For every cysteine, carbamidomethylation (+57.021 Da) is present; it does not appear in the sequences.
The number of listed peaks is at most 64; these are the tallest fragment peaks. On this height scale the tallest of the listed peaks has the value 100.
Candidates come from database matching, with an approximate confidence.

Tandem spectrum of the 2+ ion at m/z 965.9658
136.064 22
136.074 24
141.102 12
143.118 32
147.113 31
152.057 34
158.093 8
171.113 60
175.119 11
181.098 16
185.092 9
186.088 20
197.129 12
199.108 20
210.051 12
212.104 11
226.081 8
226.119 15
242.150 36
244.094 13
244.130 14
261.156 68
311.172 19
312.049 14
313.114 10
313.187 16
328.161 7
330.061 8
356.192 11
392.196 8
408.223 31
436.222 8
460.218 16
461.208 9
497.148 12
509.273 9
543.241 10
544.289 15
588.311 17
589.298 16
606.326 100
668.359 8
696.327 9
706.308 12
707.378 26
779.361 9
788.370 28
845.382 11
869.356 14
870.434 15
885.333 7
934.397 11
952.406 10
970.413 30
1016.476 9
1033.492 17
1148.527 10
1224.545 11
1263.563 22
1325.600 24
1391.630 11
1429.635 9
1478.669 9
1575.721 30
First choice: GLANPSKDDYYTPTFNK [almost certain, 99%]
Modified residues: none; From protein: NADH dehydrogenase [ubiquinone] 1 beta subcomplex subunit 6 (ndub-6, Q23597); Location: 180-196; Species: Caenorhabditis elegans
Marked peaks:
606.326: y5
261.156: y2
171.113: b2
242.150: b3
143.118: a2
408.223: y3
147.113: y1
1575.721: y13
788.370: y13(2+)
707.378: y6
1325.600: b12
136.074: imm Y
1263.563: y10
186.088: internal-AN
199.108: internal-TP
588.311: y5-H2O
1033.492: y8
460.218: internal-PTFN
313.187: internal-PSK
181.098: internal-TP-H2O
589.298: y5-NH3
870.434: y7
244.130: y2-NH3
706.308: internal-PSKDDY
845.382: y14(2+)
356.192: b4
1391.630: y11
1224.545: b11
212.104: internal-NP
1148.527: y9
543.241: internal-PSKDD
1478.669: y12
509.273: y4
1016.476: y8-NH3
185.092: internal-PS
696.327: y11(2+)
779.361: y13-H2O(2+)
436.222: b5-NH3
158.093: internal-AN-CO

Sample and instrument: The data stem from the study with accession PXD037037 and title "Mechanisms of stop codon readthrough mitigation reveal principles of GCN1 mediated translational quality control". Species in the dataset: Caenorhabditis elegans and Homo sapiens. Protease used: trypsin. Instrument used: Q Exactive HF. Fragmentation used: HCD.